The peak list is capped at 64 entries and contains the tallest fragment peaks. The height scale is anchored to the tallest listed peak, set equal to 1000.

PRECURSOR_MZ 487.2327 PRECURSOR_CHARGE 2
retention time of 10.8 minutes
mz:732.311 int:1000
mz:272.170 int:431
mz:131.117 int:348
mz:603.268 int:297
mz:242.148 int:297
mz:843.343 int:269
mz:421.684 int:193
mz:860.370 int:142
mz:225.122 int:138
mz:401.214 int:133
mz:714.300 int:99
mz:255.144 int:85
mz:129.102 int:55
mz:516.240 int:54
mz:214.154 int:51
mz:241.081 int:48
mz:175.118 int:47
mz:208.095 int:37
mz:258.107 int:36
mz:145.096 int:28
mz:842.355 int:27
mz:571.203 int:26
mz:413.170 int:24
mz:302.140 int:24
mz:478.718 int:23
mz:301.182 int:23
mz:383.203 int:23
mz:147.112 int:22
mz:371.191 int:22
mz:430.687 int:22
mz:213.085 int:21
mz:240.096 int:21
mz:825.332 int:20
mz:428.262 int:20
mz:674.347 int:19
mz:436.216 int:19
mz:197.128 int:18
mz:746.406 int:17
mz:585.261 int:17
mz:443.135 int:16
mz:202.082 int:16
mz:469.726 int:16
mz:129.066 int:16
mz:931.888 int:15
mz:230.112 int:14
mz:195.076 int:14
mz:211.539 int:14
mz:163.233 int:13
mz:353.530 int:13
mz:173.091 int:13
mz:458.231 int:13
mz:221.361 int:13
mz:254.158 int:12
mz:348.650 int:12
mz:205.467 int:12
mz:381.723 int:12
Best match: LQESDEPR 0.99
Modifications: none | Formula: C39H64N12O17 | Theoretical neutral mass: 972.4512 Da | Explained intensity: 78% | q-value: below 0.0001 | From protein: Transcription termination factor 2 (CELE_T23H2.3, P91494) | Position in protein: 114-121 | Organism: Caenorhabditis elegans | Neutral mass: 972.451 Da | Stretches of unproven order: none
What each peak is: {"175.118": "y1", "272.170": "y2", "401.214": "y3", "516.240": "y4", "603.268": "y5", "302.140": "y5(2+)", "732.311": "y6", "860.370": "y7", "430.687": "y7(2+)", "242.148": "b2", "371.191": "b3", "254.158": "y2-H2O", "255.144": "y2-NH3", "383.203": "y3-H2O", "585.261": "y5-H2O", "714.300": "y6-H2O", "842.355": "y7-H2O", "843.343": "y7-NH3", "421.684": "y7-H2O(2+)", "225.122": "b2-NH3", "214.154": "a2", "478.718": "p-NH3(2+)", "230.112": "internal QE-CO", "240.096": "internal QE-H2O", "258.107": "internal QE"}

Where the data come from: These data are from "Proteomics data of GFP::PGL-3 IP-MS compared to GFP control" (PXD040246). The sample was prepared from Caenorhabditis elegans. Conditions of this sample: material: embryos; treatment: heat stress (26 °C); extract: GFP-Trap immunoprecipitation. Enzyme used for proteolysis: trypsin. For these measurements the instrument was Orbitrap Exploris 480 and fragmentation was done by HCD.